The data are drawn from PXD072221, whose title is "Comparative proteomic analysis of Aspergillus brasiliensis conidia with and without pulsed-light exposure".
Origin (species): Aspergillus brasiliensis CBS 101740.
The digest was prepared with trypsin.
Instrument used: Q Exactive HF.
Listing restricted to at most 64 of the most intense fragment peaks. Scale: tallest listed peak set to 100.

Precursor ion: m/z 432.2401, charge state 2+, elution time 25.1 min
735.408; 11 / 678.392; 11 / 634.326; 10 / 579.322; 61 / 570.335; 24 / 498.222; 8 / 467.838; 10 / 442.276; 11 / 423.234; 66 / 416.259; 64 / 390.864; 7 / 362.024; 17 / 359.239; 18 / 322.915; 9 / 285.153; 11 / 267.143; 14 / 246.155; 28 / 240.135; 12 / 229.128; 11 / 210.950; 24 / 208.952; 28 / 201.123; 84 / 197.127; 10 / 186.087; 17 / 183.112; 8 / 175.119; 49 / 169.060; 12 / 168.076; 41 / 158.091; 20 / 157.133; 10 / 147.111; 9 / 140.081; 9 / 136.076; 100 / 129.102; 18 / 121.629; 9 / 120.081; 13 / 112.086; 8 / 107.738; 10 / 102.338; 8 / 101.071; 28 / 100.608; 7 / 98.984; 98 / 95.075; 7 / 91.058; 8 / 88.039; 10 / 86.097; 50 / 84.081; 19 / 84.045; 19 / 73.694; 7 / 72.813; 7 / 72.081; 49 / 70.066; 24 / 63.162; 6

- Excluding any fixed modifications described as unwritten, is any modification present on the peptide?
  No, none to report.

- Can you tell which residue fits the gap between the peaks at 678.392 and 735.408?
  Delta = 57.016; match: glycine (G) (residue mass 57.021).

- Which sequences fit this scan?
  QGVYGLAR (secure, 99%)

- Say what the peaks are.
  - y1, 175.119
- y2, 246.155
- y3, 359.239
- y4, 416.259
- y5, 579.322
- y6, 678.392
- y7, 735.408
- b2, 186.087
- b3, 285.153
- y2-NH3, 229.128
- b2-H2O, 168.076
- b2-NH3, 169.060
- b3-H2O, 267.143
- a1, 101.071
- a2, 158.091
- precursor-H2O^2+, 423.234
- Imm-V, 72.081
- Imm-Q-NH3, 84.045
- Imm-L/I, 86.097
- Imm-R-NH3, 112.086
- Imm-Y, 136.076

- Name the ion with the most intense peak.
  The signal at m/z 136.076 corresponds to Imm-Y, namely the immonium ion of tyrosine.